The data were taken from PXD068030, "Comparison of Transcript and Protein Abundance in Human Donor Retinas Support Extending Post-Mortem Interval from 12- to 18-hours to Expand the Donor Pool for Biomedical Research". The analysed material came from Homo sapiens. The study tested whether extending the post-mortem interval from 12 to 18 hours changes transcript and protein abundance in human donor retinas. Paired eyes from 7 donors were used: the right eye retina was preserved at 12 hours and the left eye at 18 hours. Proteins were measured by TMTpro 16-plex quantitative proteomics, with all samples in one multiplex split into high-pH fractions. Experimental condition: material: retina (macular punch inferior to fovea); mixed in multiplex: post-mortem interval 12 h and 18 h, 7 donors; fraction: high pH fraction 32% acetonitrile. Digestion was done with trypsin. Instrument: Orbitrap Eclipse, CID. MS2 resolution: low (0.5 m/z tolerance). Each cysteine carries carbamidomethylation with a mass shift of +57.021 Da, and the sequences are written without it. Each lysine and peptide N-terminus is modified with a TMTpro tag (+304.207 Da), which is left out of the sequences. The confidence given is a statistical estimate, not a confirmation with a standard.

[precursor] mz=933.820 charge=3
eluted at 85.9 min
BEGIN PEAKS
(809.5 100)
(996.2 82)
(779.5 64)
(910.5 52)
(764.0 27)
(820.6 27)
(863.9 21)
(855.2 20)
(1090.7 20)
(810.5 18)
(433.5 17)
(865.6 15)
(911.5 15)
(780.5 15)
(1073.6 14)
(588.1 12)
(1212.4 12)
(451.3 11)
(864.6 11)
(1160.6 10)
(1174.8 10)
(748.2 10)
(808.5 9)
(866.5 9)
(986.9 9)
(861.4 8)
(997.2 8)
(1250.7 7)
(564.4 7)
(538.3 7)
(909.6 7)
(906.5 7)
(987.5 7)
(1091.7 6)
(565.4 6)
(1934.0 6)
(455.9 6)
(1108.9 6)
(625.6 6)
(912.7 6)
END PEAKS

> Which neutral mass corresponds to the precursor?
Applying (m/z − 1.00728) × 3 yields 2798.438 Da.

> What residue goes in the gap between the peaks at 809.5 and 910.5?
Here the gap is 101.0, a match for threonine (T) with its residue mass of 101.0.

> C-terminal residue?
That is lysine (K).

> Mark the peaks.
{"451.3": "y_1 +K", "538.3": "y_2 +S", "625.6": "y_3 +S", "809.5": "y_5 +PS", "910.5": "y_6 +T", "455.9": "y_6 2+", "1073.6": "y_7 +Y", "1160.6": "y_8 +S", "1174.8": "y_18 2+", "779.5": "b_4", "1090.7": "b_7 +PTL", "1250.7": "b_8 +C", "764.0": "b_10 2+ +EM[Oxidation]", "820.6": "b_11 2+ +L", "863.9": "b_12 2+ +S", "996.2": "b_14 2+ +YT", "1108.9": "y_17-H2O 2+", "986.9": "b_14-H2O 2+", "855.2": "b_12-H2O 2+ or y_12 2+", "780.5": "b_4 13C", "810.5": "y_5 13C", "911.5": "y_6 13C", "1091.7": "b_7 13C"}

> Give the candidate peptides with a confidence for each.
FIDVPTLCEM[Oxidation]LSYTPSSSK
Conf.: secure

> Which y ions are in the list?
y1, y2, y3, y5, y6, y7, y8 and y18.